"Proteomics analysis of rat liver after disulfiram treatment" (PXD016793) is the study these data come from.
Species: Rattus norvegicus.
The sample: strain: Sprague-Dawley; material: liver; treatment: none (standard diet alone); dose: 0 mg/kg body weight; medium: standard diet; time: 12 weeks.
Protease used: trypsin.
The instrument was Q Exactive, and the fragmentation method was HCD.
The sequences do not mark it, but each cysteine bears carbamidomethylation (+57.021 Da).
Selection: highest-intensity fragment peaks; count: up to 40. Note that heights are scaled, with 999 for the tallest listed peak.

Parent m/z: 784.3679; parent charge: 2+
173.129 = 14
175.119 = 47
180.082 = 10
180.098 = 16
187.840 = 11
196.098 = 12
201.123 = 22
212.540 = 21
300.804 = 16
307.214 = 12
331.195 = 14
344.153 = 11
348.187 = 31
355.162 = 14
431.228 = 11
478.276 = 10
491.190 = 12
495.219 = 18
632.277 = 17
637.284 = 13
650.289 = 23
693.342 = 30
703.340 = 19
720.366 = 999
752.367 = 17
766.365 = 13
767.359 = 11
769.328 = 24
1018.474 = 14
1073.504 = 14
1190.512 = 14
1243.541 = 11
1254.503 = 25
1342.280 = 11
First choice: LSIGDGQQHHM[+15.9949]GGSK
How sure: probable
Modifications: oxidation on M11
Elemental formula: C63H102N22O23S
Calculated monoisotopic mass: 1566.7209 Da
Explained intensity: 13%
Bond coverage: 6 of 14
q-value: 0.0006
Organism: Rattus norvegicus
Precursor neutral mass: 1566.721 Da
Order taken from the database: L1-S2, G4-Q8, G12-K15
Annotated peaks: 348.19 -> y4, 495.22 -> y5 +M[+15.9949], 632.28 -> y6 +H, 769.33 -> y7 +H, 1254.50 -> y12, 201.12 -> b2 +LS, 1073.50 -> b10, 1018.47 -> y10-CH4SO, 1190.51 -> y12-CH4SO, 173.13 -> a2, 752.37 -> parent-CH4SO^2